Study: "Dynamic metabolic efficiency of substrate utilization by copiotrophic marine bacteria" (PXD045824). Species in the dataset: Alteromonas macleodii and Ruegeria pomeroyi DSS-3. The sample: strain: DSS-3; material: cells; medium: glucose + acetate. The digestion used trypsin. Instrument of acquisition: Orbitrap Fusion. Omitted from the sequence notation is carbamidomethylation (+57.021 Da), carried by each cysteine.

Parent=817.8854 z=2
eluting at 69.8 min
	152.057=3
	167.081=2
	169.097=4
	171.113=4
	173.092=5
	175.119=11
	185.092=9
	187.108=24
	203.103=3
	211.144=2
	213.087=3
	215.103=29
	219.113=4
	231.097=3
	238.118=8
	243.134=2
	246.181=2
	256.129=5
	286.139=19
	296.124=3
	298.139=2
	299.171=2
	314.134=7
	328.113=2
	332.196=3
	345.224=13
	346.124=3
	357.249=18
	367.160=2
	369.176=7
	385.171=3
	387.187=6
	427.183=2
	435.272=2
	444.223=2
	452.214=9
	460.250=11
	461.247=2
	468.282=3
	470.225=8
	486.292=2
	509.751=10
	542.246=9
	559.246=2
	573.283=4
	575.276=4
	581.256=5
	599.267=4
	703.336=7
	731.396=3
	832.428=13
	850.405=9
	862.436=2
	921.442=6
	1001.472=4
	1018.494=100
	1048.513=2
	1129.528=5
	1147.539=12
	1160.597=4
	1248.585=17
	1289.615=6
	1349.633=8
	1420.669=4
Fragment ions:
175.12	y1 +R
345.22	y3 +AV
460.25	y4 +D
575.28	y5 +D
703.34	y6 +Q
850.41	y7 +F
921.44	y8 +A
1018.49	y9 +P
509.75	y9(2+)
1147.54	y10 +E
1248.59	y11 +T
1349.63	y12 +T
1420.67	y13 +A
215.10	b2 +DV
286.14	b3 +A
387.19	b4 +T
1001.47	y9-NH3
1129.53	y10-H2O
369.18	b4-H2O
470.23	b5-H2O
599.27	b6-H2O
187.11	a2
169.10	int. PA
171.11	int. VA
173.09	int. AT
185.09	int. TT-H2O
203.10	int. TT
213.09	int. TE-H2O
219.11	int. AF
231.10	int. TE
298.14	int. EPA
444.22	int. PAFQ
Possible peptides:
  DVATTEPAFQDDAVR - near certain
Chemical formula: C69H107N19O27
Calculated monoisotopic mass: 1633.7584 Da
Precursor error: -1.3 ppm
Cleavages seen: 12 of 14
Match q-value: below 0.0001
Source protein: UPF0246 protein SPO0106 (SPO0106, Q5LWQ9)
Taxon: Ruegeria pomeroyi
Order not fixed by the main ion series: D1-V2, A13-V14